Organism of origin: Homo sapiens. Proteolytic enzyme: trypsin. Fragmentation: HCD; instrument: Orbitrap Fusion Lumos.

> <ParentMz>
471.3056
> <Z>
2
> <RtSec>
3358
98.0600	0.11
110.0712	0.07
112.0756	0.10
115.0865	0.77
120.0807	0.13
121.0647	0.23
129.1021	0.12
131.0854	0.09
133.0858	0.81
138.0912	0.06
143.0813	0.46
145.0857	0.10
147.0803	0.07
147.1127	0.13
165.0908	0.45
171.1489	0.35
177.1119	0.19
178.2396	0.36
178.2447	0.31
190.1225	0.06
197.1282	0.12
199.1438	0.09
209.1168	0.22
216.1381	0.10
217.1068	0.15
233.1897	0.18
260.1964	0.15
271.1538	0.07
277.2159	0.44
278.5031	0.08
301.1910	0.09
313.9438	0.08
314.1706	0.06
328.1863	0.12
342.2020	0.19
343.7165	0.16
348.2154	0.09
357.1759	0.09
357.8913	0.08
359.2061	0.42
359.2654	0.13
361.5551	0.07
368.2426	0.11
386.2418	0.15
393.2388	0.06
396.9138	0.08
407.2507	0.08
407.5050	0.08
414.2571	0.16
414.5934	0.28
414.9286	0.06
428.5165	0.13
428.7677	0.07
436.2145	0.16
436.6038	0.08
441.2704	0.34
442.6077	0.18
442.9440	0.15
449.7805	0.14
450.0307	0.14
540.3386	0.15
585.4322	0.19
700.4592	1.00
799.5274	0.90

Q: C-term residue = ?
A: Lysine [K].

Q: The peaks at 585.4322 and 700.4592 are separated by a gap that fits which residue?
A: Difference 115.0270, in line with aspartate (D) (residue mass 115.0269).

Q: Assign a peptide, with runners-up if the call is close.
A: (+43.01)-VVDLLVIK
Estimated probability: 90%

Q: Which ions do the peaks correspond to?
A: 147.1127 = y1 | 260.1964 = y2 | 359.2654 = y3 | 585.4322 = y5 | 700.4592 = y6 | 799.5274 = y7 | 143.0813 = b1 | 357.1759 = b3 | 129.1021 = y1-H2O | 115.0865 = a1 | 328.1863 = int(VDL) | 342.2020 = int(DLL) | 441.2704 = int(VDLL)

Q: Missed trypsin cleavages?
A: Missed sites: 0.

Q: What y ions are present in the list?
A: y1, y2, y3, y5, y6 and y7.